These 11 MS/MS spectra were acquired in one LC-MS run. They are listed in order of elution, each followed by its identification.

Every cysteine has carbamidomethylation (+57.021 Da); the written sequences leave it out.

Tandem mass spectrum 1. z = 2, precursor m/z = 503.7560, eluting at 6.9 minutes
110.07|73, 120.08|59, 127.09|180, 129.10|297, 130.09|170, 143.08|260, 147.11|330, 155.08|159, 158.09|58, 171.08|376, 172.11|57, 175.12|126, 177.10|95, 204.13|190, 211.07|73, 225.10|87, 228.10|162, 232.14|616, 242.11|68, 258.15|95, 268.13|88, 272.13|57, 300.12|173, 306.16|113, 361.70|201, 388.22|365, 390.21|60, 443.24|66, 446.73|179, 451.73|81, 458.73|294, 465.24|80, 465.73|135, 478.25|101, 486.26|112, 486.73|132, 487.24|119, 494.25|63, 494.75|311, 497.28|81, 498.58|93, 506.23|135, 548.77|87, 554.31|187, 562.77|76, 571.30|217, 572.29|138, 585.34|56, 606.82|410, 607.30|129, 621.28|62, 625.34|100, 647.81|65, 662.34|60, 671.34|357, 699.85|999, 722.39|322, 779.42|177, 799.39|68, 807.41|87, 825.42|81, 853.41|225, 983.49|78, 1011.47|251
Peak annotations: y1-H2O 129.10, y1-NH3 130.09, y1 147.11, a2 172.11, y2-H2O 258.15, y4 478.25, precursor-H2O(2+) 494.75, y5 607.30, y7 807.41
Possible identities:
  QASLETTEK, 90%
Elemental formula: C41H71N11O18; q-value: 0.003; From protein: Golgin B1 (Golgb1, G3V6A8); Position in protein: 1747-1755; Organism: Rattus norvegicus

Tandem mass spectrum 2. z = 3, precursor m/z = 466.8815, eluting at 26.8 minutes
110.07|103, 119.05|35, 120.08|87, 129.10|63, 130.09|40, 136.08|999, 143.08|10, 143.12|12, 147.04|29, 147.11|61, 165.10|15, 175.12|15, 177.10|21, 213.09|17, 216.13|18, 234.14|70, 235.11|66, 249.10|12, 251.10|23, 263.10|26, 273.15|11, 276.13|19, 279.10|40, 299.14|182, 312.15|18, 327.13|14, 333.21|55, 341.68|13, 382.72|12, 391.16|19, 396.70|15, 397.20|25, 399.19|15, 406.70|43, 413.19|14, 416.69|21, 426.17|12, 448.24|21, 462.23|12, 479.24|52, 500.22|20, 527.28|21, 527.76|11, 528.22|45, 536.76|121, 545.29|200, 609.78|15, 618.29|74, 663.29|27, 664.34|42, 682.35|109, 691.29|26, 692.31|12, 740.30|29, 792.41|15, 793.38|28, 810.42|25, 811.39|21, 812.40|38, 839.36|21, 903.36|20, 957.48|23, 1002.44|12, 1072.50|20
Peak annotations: imm(H) 110.07, imm(F) 120.08, y1-H2O 129.10, y1-NH3 130.09, imm(Y) 136.08, y1 147.11, int. PD 213.09, y2-H2O 216.13, y2 234.14, int. DF-CO 235.11, int. YD-CO 251.10, int. DF 263.10, y5(2+) 273.15, int. FQ 276.13, int. YD 279.10, a2 299.14, int. PDV 312.15, b2 327.13, y3 333.21, y6(2+) 341.68, int. DFQ 391.16, y7-H2O(2+) 396.70, y7-NH3(2+) 397.20, int. PDVS 399.19, int. YDF 426.17, y4 448.24, y8(2+) 479.24, y5-H2O 527.28, y9-H2O(2+) 527.76, int. DFQH 528.22, y9(2+) 536.76, y5 545.29, y10-NH3(2+) 609.78, y10(2+) 618.29, y6-H2O 664.34, y6 682.35, y7-NH3 793.38, y7 810.42, y8 957.48, y9 1072.50
Possible identities:
  YYDFQHPDVSK, 99%
Elemental formula: C65H87N15O20; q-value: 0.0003

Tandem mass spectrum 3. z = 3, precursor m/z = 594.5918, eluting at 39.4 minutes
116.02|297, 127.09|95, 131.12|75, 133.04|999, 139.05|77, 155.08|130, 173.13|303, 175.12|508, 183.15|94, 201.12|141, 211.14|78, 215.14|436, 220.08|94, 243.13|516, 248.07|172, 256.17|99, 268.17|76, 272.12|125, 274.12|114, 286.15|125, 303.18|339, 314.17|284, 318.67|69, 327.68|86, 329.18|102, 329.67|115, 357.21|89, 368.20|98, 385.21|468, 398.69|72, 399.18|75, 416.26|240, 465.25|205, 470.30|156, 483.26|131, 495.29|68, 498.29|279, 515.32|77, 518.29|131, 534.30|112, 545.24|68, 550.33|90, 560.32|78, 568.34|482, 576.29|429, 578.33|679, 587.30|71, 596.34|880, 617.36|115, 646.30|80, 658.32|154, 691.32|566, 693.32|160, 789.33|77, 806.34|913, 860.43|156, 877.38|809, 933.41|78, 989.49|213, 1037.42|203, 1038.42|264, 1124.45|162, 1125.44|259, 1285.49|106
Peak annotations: imm(C(cam)) 133.04, y1 175.12, a2 215.14, int. CS-CO 220.08, b2 243.13, int. CS 248.07, int. AAL 256.17, int. EAA 272.12, int. LC 274.12, y2-NH3 286.15, y2 303.18, b3 314.17, a4 357.21, b4 385.21, y3 416.26, a5 470.30, b5 498.29, y4 576.29, b6 658.32, y5 691.32, y6-NH3 789.33, y6 806.34, y7 877.38, y8 1037.42, y8+i 1038.42, y9 1124.45
Possible identities:
  LEAALCSCADDCLQR, 99%
Elemental formula: C69H116N22O27S3; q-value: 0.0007; From protein: Ectonucleotide pyrophosphatase/phosphodiesterase family member 3 (Enpp3, P97675); Position in protein: 109-123; Organism: Rattus norvegicus

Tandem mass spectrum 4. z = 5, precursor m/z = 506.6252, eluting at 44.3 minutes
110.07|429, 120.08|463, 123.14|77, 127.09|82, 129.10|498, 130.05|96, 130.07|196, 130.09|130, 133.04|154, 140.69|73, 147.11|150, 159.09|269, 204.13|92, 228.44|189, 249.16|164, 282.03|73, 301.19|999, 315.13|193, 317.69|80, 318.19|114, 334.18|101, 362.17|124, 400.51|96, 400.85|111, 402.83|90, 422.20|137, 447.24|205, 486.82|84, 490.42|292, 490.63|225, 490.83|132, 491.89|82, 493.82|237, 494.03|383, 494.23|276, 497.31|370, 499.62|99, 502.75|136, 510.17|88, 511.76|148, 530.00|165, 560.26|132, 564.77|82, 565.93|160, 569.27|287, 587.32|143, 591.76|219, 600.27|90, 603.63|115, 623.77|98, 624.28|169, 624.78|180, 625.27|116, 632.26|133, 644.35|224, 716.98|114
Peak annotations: imm(H) 110.07, imm(F) 120.08, y1-H2O 129.10, y1-NH3 130.09, imm(C(cam)) 133.04, y1 147.11, imm(W) 159.09, y2 204.13, y5(2+) 249.16, y3 301.19, y6(2+) 317.69, int. VHP 334.18, y8(2+) 447.24, precursor-CH4SO(5+) 493.82, precursor-CH4SO(5+)+i 494.03, precursor-CH4SO(5+)+2i 494.23, y5 497.31, y9-H2O(2+) 502.75, b4-CH4SO 510.17, y9(2+) 511.76, y10-H2O(2+) 560.26, y14(3+) 565.93, y10(2+) 569.27, y15(3+) 603.63, y11-H2O(2+) 624.78, y11-NH3(2+) 625.27, b9(2+) 632.26
Possible identities:
  M[Oxidation]EHCFLKWDEDECVHPVPGK, 98%
Elemental formula: C110H161N29O34S3; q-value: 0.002

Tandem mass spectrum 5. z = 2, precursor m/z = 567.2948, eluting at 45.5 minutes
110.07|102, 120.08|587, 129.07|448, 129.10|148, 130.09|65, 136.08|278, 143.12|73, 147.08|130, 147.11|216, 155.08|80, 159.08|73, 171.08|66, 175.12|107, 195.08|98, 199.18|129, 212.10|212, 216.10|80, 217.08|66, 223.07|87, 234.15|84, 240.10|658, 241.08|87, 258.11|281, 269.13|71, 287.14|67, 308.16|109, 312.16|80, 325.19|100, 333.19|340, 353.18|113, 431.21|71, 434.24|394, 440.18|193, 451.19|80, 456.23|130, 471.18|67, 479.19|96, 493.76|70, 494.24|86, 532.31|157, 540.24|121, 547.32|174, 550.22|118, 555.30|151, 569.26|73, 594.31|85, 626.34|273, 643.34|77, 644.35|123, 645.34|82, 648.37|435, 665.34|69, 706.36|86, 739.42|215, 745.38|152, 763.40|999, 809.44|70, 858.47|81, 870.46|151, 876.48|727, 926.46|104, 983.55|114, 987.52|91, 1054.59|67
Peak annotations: y1-H2O 129.10, y1-NH3 130.09, y1 147.11, int. DT 217.08, b2-H2O 240.10, b2-NH3 241.08, b2 258.11, y2 333.19, b3-H2O 353.18, int. DTLT 431.21, y3 434.24, y8-H2O(2+) 493.76, y4 547.32, b5-H2O 569.26, y5 648.37, y6-H2O 745.38, y6 763.40, y7-H2O 858.47, y7 876.48, y8-NH3 987.52
Possible identities:
  EQIDTLTWK, 99%
Elemental formula: C51H80N12O17; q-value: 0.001; From protein: Oxidized low-density lipoprotein receptor 1 (Olr1, O70156); Position in protein: 103-111; Organism: Rattus norvegicus

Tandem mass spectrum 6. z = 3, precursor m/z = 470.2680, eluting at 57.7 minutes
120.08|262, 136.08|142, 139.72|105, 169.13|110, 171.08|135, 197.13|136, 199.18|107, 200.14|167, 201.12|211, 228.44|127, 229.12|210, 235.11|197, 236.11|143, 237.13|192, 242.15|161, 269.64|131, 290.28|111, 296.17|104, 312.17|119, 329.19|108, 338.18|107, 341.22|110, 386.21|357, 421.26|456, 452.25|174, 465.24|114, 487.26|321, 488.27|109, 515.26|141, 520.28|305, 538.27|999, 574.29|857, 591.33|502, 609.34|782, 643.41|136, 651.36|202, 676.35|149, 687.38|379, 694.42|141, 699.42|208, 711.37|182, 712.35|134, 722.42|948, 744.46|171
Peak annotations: int. VT 201.12, b2 237.13, b6-H2O(2+) 296.17, y3 329.19, b3 338.18, y4 386.21, y5 487.26, b5-H2O 520.28, y6 574.29, b6-H2O 591.33, b6 609.34, y7 687.38, a7 694.42, b7 722.42
Possible identities:
  HVTLSALLSTGPGR, 99%
Elemental formula: C61H105N19O19; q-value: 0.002; From protein: Sialic acid binding Ig like lectin 1 (Siglec1, A0ABK0M248); Position in protein: 982-995; Organism: Rattus norvegicus

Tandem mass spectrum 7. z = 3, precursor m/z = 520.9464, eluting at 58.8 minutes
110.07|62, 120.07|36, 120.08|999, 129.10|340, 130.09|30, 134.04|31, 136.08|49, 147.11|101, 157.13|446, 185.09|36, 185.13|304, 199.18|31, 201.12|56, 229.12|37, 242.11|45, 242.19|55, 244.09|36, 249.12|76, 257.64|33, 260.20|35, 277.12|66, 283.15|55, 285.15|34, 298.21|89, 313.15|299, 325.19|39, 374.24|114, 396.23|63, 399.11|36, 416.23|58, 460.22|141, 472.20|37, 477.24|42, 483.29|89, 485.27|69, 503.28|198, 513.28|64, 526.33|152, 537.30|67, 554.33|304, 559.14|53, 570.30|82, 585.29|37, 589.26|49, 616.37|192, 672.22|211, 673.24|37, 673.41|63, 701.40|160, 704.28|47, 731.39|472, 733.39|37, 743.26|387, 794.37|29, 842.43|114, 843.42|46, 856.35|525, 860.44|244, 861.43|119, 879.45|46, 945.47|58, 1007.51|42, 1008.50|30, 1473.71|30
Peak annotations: imm(F) 120.08, y1-H2O 129.10, y1-NH3 130.09, y1 147.11, int. PS 185.09, int. DL-CO 201.12, int. DL 229.12, int. PSG 242.11, b2 242.19, int. EN 244.09, int. FE-CO 249.12, y2 260.20, int. FE 277.12, int. PSGA 313.15, y3 374.24, int. PSGAF 460.22, int. DLEN 472.20, b5 483.29, y4-H2O 485.27, y4 503.28, a6 526.33, b6-NH3 537.30, b6 554.33, int. PSGAFE 589.26, y5 616.37, a7 673.41, b7 701.40, y6 731.39, y7-H2O 842.43, y7 860.44, b9 945.47, y8 1007.51
Possible identities:
  KIPSGAFEDLENLK, 99%
Elemental formula: C70H113N17O23; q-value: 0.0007; From protein: Peroxidasin (Pxdn, A0A0G2JWB6); Position in protein: 97-110; Organism: Rattus norvegicus

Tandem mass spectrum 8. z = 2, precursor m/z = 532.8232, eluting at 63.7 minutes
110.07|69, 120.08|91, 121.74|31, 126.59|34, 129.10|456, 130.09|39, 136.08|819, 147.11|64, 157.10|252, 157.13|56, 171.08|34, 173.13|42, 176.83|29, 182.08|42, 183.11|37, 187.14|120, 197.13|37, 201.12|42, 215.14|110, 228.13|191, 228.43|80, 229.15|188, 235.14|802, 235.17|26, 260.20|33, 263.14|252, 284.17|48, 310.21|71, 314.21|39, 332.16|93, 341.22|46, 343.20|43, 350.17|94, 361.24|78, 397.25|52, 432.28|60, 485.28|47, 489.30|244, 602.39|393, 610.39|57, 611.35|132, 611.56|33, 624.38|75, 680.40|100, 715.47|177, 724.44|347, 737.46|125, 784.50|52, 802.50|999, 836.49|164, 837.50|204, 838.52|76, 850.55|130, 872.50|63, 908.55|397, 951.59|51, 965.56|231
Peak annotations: y1-H2O 129.10, y1-NH3 130.09, imm(Y) 136.08, y1 147.11, int. SI-CO 173.13, int. SI-H2O 183.11, int. TL-CO 187.14, int. TL-H2O 197.13, int. SI 201.12, int. TL 215.14, a2 235.14, y2 260.20, b2 263.14, int. SIL 314.21, b3-H2O 332.16, int. LGAT 343.20, b3 350.17, y3 361.24, y4 432.28, y5 489.30, y6 602.39, y7 715.47, y8-H2O 784.50, y8 802.50, y9 965.56
Possible identities:
  VYSILGATLK, 99%
Elemental formula: C50H85N11O14; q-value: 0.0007; From protein: WD repeat-containing protein 1 (Wdr1, Q5RKI0); Position in protein: 471-480; Organism: Rattus norvegicus

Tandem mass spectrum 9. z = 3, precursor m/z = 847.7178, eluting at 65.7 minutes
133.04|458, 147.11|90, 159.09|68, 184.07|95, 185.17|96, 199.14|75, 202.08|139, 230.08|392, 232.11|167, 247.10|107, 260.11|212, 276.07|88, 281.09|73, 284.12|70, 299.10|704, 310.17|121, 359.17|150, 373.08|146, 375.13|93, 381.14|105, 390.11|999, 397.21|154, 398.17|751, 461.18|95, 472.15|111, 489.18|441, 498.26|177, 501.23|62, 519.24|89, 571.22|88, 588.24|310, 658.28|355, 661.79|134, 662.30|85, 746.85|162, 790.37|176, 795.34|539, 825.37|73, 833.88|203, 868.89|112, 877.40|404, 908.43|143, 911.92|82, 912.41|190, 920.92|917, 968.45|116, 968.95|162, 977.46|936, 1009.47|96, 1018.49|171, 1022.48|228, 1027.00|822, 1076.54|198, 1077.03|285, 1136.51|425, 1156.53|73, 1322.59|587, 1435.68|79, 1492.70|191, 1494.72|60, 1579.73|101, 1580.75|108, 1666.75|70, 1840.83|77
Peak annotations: imm(C(cam)) 133.04, y1 147.11, imm(W) 159.09, int. VV 199.14, a2 202.08, b2 230.08, int. CV-CO 232.11, int. CV 260.11, int. DC 276.07, y2 310.17, int. CVV 359.17, b3-NH3 373.08, int. DCV 375.13, b3 390.11, y3 397.21, a4 461.18, b4-NH3 472.15, b4 489.18, y4 498.26, b5-NH3 571.22, b5 588.24, y5 658.28, y10(2+) 661.79, y12(2+) 746.85, y13(2+) 790.37, y6 795.34, y14-NH3(2+) 825.37, y14(2+) 833.88, y15-NH3(2+) 868.89, y15(2+) 877.40, y7 908.43, y16-H2O(2+) 911.92, y16-NH3(2+) 912.41, y16(2+) 920.92, y17-H2O(2+) 968.45, y17-NH3(2+) 968.95, y17(2+) 977.46, y18-NH3(2+) 1018.49, y8 1022.48, y18(2+) 1027.00, y9 1136.51, y20(2+) 1156.53, y10 1322.59, y11 1435.68, y12 1492.70, y13 1579.73, y13+i 1580.75, y14 1666.75, y16 1840.83
Possible identities:
  NDCVVLSSSSGLWNNIHCTSYK, 99%
Elemental formula: C107H165N31O37S2; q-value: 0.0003; From protein: Macrophage mannose receptor 1 (Mrc1, D3ZD31); Position in protein: 1336-1357; Organism: Rattus norvegicus

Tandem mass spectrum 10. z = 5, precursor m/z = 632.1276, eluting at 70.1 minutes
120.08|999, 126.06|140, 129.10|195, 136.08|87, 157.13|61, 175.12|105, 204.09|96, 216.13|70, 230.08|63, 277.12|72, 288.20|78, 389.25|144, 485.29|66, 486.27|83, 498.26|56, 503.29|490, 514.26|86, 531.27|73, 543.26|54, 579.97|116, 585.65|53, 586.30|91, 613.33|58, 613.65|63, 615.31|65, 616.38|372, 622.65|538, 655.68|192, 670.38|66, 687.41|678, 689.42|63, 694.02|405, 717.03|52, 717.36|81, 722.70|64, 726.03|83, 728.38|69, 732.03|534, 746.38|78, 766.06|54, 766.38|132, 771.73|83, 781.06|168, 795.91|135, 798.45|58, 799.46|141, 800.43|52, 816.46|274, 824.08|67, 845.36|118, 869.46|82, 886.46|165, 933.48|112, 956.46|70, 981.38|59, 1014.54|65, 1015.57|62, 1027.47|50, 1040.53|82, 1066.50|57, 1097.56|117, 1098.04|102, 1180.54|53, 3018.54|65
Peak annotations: imm(F) 120.08, y1 175.12, int. SK 216.13, int. DN 230.08, int. FE 277.12, y2 288.20, y3 389.25, y4-H2O 485.29, y4-NH3 486.27, y4 503.29, b4 514.26, b16(3+) 579.97, b5 615.31, y5 616.38, b17(3+) 622.65, b18(3+) 655.68, y6-NH3 670.38, y6 687.41, b19(3+) 694.02, b20(3+) 732.03, b14(2+) 746.38, b21(3+) 781.06, b15(2+) 795.91, y7-H2O 798.45, y7 816.46, b22(3+) 824.08, b16(2+) 869.46, b8 886.46, b17(2+) 933.48, b19(2+) 1040.53, b20(2+) 1097.56
Possible identities:
  RELDTIASKPAGDHVFQVDNFEALNTIR, 99%
Elemental formula: C138H218N40O45; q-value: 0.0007

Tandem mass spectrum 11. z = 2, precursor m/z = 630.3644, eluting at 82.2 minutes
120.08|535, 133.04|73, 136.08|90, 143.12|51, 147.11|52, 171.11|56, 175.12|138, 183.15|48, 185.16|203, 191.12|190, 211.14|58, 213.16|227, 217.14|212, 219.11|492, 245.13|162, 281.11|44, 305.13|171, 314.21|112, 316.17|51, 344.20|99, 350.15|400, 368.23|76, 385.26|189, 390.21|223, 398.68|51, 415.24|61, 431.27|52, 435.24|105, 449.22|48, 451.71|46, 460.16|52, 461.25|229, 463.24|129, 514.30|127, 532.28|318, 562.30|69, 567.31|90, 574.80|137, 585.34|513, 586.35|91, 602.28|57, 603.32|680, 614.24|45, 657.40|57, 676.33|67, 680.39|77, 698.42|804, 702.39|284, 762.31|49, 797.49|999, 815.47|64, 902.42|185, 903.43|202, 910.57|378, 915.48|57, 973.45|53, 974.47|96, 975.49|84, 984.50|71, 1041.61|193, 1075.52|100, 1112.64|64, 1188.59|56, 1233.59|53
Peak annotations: imm(F) 120.08, y1 175.12, int. PL-CO 183.15, int. IV-CO 185.16, a2 191.12, int. PL 211.14, int. IV 213.16, int. MI-CO 217.14, b2 219.11, int. MI 245.13, int. AMI 316.17, int. MIV 344.20, b3 350.15, y3-NH3 368.23, y3 385.26, int. AMIV 415.24, a4 435.24, b4 463.24, y4 514.30, b5 562.30, y5 585.34, y6 698.42, y7 797.49, y8 910.57, y9 1041.61, y10 1112.64
Possible identities:
  FAMIVIAEPLR, 99%
Elemental formula: C59H98N14O14S; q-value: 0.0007; From protein: Plexin-B2 (Plxnb2, A6K7K6); Position in protein: 1017-1027; Organism: Rattus norvegicus

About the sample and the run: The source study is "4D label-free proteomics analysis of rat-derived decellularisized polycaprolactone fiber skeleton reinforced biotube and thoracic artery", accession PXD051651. Sample species: Rattus norvegicus. Decellularized scaffolds trypsin-digested; peptides separated on EASY-nLC 1000 nano-UHPLC, NSI ionization, analysed label-free (4D) on Orbitrap Exploris 480. Recorded for this sample: material: decellularized polycaprolactone fiber reinforced biotube. The digesting enzyme was trypsin. Precursors were fragmented using HCD.